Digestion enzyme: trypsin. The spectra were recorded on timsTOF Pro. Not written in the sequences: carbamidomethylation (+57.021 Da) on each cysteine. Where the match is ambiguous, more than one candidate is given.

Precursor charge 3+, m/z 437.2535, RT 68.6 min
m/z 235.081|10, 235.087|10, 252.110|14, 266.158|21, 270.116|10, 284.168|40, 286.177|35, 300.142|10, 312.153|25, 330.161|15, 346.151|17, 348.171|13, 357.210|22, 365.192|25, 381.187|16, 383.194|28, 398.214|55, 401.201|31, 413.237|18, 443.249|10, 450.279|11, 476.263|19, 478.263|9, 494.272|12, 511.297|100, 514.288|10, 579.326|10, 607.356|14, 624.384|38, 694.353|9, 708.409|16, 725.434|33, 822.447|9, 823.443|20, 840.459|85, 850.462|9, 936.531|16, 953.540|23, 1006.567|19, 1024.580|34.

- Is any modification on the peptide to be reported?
  No, none.

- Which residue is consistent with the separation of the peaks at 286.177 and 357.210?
  That is a gap of 71.033, so it matches alanine (A) (residue mass 71.037).

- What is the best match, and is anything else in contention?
  - TAIALDTILNHK: 99%

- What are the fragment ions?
  internal NH at 252.110, y(2) at 284.168, b(3) at 286.177, b(4) at 357.210, internal LNH at 365.192, y(3)-NH3 at 381.187, y(3) at 398.214, internal ALDT at 401.201, internal IALD at 413.237, internal LDTI at 443.249, y(4)-NH3 at 494.272, y(4) at 511.297, y(5)-NH3 at 607.356, y(5) at 624.384, y(6)-NH3 at 708.409, y(6) at 725.434, y(7)-H2O at 822.447, y(7) at 840.459, y(8) at 953.540, y(9)-H2O at 1006.567, y(9) at 1024.580

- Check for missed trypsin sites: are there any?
  Count: 0.

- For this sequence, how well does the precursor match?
  Using the theoretical m/z of 437.2540, one obtains an error of -1.1 ppm.